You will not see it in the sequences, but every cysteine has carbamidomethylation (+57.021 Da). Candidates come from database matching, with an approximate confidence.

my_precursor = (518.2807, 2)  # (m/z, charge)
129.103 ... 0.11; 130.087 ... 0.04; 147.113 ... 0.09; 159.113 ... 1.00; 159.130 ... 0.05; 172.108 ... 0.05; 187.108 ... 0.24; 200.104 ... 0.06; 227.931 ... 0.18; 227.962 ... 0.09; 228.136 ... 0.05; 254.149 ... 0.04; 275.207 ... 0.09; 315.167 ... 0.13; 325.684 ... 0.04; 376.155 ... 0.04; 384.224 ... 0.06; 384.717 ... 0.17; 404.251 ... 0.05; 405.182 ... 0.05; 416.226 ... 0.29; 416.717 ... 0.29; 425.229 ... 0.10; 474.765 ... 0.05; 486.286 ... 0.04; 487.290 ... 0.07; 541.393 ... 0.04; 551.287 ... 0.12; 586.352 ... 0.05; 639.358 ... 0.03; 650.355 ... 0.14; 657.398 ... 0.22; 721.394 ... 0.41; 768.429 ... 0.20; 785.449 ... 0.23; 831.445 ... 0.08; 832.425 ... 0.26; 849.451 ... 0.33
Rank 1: SVQAVM[Oxidation]EKK
Assignment confidence: firm, 99%
Modifications: oxidation on M6
Formula: C43H78N12O15S
Intensity explained: 83%
Measured neutral mass: 1034.547 Da
Interpreted peaks: y1-H2O (129.103) | y1-NH3 (130.087) | y1 (147.113) | a2 (159.113) | internal QA-CO (172.108) | b2 (187.108) | internal QA (200.104) | internal VQ (228.136) | y2 (275.207) | b3 (315.167) | y5++ (325.684) | internal VM[Oxidation]E (376.155) | y3 (404.251) | internal M[Oxidation]EK (405.182) | y7-H2O++ (416.226) | y7-NH3++ (416.717) | y7++ (425.229) | y8++ (474.765) | y4-CH4SO (487.290) | y4 (551.287) | y5 (650.355) | y6-CH4SO (657.398) | y6 (721.394) | y7-CH4SO (785.449) | y7-H2O (831.445) | y7-NH3 (832.425) | y7 (849.451)

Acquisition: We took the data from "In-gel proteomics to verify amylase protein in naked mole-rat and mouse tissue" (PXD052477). Species in the dataset: Mus musculus and Heterocephalus glaber. Experimental condition: extract: in-gel tryptic digest. Proteins were proteolysed with trypsin. Peptides were fragmented with HCD and the spectra were recorded on Orbitrap Exploris 480.